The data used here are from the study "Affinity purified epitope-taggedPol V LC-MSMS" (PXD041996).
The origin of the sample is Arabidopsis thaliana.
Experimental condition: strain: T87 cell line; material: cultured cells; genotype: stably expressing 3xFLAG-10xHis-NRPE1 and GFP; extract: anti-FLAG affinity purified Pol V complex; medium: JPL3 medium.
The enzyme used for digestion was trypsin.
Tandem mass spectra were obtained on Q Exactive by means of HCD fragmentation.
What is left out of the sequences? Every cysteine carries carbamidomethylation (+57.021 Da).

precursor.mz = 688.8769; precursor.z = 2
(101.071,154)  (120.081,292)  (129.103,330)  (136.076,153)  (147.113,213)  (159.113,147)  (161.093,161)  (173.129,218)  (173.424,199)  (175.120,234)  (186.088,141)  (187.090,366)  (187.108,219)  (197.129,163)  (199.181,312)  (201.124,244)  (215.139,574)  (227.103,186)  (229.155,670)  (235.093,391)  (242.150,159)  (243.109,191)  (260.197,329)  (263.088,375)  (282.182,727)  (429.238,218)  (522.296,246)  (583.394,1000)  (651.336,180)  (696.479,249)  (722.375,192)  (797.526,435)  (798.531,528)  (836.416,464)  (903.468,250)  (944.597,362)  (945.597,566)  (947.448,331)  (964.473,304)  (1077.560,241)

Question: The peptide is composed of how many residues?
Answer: Peptide length = 12 residues.

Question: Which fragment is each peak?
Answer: immonium Q 101.071; immonium F 120.081; y1-H2O 129.103; y1 147.113; a2 159.113; b2 187.108; y2 260.197; b3-H2O 282.182; y4 522.296; y5 651.336; y6 722.375; y7 836.416; y8-NH3 947.448; y8 964.473; y9 1077.560

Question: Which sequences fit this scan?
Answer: VSLLQNAEFDIK, very strong

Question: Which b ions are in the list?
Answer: b2.